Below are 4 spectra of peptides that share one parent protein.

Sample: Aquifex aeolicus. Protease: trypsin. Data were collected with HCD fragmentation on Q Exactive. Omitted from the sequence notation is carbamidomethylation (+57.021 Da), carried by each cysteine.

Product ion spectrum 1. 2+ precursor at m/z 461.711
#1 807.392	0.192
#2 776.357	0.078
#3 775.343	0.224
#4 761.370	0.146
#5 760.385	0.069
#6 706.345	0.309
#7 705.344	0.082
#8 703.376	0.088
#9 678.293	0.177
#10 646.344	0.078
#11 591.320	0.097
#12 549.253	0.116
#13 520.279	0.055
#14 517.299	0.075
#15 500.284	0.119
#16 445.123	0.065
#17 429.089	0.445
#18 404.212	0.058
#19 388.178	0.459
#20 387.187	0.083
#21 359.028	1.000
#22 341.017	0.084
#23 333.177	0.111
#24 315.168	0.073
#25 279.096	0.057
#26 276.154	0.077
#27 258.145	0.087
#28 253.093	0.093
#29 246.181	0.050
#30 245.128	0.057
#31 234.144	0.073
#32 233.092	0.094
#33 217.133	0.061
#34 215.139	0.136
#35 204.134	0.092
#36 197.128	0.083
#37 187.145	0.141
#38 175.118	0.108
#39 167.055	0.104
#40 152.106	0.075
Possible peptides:
1) FPESEGEK [very strong, 99%]
Matched peaks: {"217.133": "a2", "245.128": "b2", "258.145": "y2-H2O", "276.154": "y2", "315.168": "y3-H2O", "333.177": "y3", "388.178": "y7++", "549.253": "y5", "678.293": "y6", "775.343": "y7"}

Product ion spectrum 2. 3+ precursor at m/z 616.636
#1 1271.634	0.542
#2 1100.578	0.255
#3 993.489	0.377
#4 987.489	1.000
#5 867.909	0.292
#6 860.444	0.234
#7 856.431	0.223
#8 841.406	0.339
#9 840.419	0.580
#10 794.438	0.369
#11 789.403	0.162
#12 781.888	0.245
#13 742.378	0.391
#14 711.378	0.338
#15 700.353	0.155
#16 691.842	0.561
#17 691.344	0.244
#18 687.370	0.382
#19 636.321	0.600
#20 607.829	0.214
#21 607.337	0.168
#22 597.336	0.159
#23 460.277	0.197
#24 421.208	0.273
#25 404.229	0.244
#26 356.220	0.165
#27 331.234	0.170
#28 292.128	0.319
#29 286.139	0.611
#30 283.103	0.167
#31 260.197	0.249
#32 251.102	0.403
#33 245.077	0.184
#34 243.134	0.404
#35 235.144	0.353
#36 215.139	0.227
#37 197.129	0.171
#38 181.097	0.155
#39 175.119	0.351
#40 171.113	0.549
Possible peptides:
1) LGDYQGNLFENHEAIK [very strong, 99%]
Matched peaks: {"171.113": "b2", "260.197": "y2", "286.139": "b3", "292.128": "int(YQ)", "331.234": "y3", "460.277": "y4", "597.336": "y5", "636.321": "y11++", "691.344": "y12-H2O++", "691.842": "y12-NH3++", "700.353": "y12++", "711.378": "y6", "781.888": "y13++", "840.419": "y7", "867.909": "y15++", "987.489": "y8", "1100.578": "y9", "1271.634": "y11"}

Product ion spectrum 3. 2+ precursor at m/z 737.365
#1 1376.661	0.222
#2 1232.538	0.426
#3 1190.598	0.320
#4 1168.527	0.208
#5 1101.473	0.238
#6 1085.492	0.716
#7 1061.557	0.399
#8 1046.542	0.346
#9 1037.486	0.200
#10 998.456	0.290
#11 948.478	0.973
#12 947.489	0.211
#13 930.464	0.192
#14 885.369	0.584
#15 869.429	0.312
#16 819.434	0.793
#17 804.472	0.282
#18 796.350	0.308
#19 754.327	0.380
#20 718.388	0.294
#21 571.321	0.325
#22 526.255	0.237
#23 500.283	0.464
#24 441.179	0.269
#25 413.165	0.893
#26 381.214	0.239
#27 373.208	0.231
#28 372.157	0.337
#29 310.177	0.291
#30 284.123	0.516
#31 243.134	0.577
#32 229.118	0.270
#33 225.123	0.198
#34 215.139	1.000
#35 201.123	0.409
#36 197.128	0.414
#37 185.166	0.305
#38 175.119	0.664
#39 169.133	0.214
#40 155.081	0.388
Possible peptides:
1) PGEEIETFAPLDR [very strong, 99%]
Matched peaks: {"155.081": "b2", "175.119": "y1", "201.123": "int(LD-CO)", "215.139": "int(EI-CO)", "225.123": "int(EI-H2O)", "229.118": "int(LD)", "243.134": "int(EI)", "284.123": "b3", "413.165": "b4", "500.283": "y4", "526.255": "b5", "571.321": "y5", "718.388": "y6", "819.434": "y7", "930.464": "y8-H2O", "948.478": "y8", "1061.557": "y9", "1190.598": "y10", "1376.661": "y12"}

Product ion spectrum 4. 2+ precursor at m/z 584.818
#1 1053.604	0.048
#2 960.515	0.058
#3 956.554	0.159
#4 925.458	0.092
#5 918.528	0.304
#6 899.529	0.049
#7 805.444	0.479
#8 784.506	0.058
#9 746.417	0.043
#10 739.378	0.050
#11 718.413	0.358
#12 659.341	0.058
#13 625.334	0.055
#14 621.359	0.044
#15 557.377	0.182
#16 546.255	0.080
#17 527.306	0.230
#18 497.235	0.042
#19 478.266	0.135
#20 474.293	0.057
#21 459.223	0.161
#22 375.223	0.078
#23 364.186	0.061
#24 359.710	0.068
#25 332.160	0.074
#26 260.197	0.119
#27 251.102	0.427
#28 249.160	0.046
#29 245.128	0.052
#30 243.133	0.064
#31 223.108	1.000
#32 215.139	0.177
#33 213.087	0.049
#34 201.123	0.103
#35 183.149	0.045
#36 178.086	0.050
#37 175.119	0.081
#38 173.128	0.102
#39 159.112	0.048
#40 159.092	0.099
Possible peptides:
1) SYISPFVDLK [very strong, 99%]
Matched peaks: {"173.128": "int(IS-CO)", "201.123": "int(IS)", "223.108": "a2", "245.128": "int(PF)", "251.102": "b2", "260.197": "y2", "332.160": "int(SPF)", "359.710": "y6++", "364.186": "b3", "375.223": "y3", "459.223": "int(PFVD)", "474.293": "y4", "621.359": "y5", "718.413": "y6", "805.444": "y7", "918.528": "y8"}

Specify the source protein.
Uncharacterized protein aq_271 (aq_271, O66628).

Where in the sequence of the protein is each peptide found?
SYISPFVDLK (131-140), FPESEGEK (142-149), LGDYQGNLFENHEAIK (257-272), PGEEIETFAPLDR (329-341).

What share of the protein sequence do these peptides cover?
Sequence coverage is 12% (47 of 403 residues).